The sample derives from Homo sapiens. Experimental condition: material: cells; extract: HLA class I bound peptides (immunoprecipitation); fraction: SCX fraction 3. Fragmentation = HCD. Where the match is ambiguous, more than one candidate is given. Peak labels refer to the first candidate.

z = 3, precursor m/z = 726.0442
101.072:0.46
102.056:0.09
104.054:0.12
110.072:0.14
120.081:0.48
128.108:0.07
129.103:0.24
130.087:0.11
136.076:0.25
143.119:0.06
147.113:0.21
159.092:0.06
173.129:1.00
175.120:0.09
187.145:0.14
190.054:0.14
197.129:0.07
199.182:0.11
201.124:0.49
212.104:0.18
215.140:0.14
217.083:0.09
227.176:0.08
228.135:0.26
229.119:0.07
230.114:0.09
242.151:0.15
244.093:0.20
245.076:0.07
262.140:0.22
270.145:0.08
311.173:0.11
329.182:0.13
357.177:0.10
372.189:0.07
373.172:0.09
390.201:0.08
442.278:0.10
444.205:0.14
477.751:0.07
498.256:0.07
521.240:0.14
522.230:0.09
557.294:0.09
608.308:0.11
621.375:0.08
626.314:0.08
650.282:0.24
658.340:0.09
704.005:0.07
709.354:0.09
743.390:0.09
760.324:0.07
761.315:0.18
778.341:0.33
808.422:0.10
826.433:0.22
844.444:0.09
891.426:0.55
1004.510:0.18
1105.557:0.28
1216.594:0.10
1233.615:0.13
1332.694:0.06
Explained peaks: [(101.072, "imm. Q"), (104.054, "imm. M"), (129.103, "y_1-18"), (130.087, "y_1-17"), (147.113, "y_1"), (173.129, "a_2"), (187.145, "int(LT-28)"), (197.129, "int(LT-18)"), (199.182, "int(LL-28)"), (201.124, "b_2"), (212.104, "int(QT-18)"), (215.140, "int(LT)"), (227.176, "int(LL)"), (228.135, "int(VQ)"), (229.119, "int(DL)"), (230.114, "int(QT)"), (242.151, "int(LQ)"), (244.093, "int(QD)"), (262.140, "y_2"), (311.173, "b_3-18"), (329.182, "b_3"), (357.177, "int(QDL)"), (372.189, "y_3-18"), (373.172, "y_3-17"), (390.201, "y_3"), (444.205, "b_4"), (521.240, "y_4"), (557.294, "b_5"), (608.308, "y_10-18(2+)"), (650.282, "y_5"), (658.340, "b_6"), (760.324, "y_6-18"), (761.315, "y_6-17"), (778.341, "y_6"), (826.433, "b_8-18"), (844.444, "b_8"), (891.426, "y_7"), (1004.510, "y_8"), (1105.557, "y_9"), (1216.594, "y_10-17"), (1233.615, "y_10"), (1332.694, "y_11")]
Sequence: TVQDLTSVVQTLLQQ[Deamidated]MQDK [0.98]
Elemental formula: C92H158N24O34S | Precursor error: +0.7 ppm | Share of listed intensity explained: 76% | Taxon: Homo sapiens | Precursor neutral mass: 2175.111 Da